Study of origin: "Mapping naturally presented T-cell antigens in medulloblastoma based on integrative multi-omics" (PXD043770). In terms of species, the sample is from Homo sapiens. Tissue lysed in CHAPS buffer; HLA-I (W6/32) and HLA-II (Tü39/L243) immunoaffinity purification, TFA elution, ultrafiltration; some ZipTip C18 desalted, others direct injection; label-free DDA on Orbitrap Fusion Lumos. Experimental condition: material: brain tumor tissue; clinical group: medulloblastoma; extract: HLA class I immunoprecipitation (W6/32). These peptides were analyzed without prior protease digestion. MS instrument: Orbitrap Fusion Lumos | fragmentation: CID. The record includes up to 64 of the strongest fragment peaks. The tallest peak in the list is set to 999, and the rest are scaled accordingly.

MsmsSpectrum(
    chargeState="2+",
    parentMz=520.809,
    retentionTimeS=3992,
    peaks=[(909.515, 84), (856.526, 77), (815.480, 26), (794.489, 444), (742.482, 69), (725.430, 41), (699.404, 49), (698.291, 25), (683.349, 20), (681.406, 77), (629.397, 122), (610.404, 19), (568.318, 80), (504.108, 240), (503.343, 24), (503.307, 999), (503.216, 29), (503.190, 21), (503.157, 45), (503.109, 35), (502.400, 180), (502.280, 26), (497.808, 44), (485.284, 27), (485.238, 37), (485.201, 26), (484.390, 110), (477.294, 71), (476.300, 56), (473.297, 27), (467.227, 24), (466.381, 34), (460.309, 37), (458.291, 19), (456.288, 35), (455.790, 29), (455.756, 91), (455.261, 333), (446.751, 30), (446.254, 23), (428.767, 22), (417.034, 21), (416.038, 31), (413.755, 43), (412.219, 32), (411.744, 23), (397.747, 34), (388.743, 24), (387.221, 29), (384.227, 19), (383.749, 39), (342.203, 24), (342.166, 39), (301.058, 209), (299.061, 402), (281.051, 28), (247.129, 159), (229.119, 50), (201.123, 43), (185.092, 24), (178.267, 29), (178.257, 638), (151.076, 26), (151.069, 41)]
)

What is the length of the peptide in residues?
It contains 9 residues.

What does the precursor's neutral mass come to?
Taking the proton mass 1.00728 off the m/z and then multiplying by 2 gives 1039.603 Da.

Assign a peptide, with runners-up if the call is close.
SPNLRLLDL [almost certain, 99%]

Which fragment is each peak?
185.092,b2
229.119,y2-H2O
247.129,y2
342.203,y3-H2O
384.227,a4
388.743,b7-H2O^2+
397.747,b7^2+
412.219,b4
428.767,y7^2+
446.254,b8-H2O^2+
446.751,b8-NH3^2+
455.261,b8^2+
473.297,y4
477.294,y8^2+
568.318,b5
629.397,y5
681.406,b6
742.482,y6
794.489,b7
856.526,y7
909.515,b8

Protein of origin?
F-box/LRR-repeat protein 6 (FBXL6, Q8N531), residues 383 to 391.